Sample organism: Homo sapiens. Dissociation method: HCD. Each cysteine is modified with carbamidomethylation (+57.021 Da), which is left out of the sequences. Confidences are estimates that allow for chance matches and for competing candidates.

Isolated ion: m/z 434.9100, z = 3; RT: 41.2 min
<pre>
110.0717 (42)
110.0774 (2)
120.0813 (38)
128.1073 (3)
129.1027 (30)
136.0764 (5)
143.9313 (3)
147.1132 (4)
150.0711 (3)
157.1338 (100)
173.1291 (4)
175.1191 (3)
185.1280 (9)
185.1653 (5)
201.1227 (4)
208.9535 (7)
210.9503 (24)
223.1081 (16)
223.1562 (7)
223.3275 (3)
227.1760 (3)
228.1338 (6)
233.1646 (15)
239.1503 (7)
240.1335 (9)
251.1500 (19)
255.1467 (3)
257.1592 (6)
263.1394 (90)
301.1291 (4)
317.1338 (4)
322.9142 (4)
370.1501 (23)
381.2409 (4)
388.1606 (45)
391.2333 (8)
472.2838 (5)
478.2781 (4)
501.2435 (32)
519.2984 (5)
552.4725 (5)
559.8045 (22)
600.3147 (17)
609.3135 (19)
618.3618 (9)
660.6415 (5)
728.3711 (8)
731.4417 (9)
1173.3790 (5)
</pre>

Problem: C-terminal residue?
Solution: Phenylalanine [F].

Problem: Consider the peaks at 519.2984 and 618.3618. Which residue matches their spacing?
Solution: Gap: 99.0634 | Match: valine (V) | Residue mass: 99.0684

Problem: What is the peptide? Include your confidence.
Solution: AISYHLVQKPF
How sure: 90%
Runners-up: none

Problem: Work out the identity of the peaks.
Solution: y2 263.1394, y3 391.2333, y4 519.2984, y5 618.3618, y6 731.4417, y9++ 559.8045, b2 185.1280, a2 157.1338, internal IS-CO 173.1291, internal IS 201.1227, internal HL-CO 223.1562, internal VQ 228.1338, internal HL 251.1500, internal QK 257.1592, internal YH 301.1291, internal SYH-H2O 370.1501, internal SYH 388.1606, internal HLVQ 478.2781, internal ISYH 501.2435, immonium H 110.0717, immonium F 120.0813, immonium Y 136.0764

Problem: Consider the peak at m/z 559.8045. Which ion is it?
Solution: The signal at m/z 559.8045 corresponds to y9++, namely the last 9 residues (SYHLVQKPF), charge 2+.

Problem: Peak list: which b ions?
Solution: b2.

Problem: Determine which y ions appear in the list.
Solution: y2, y3, y4, y5, y6 and y9.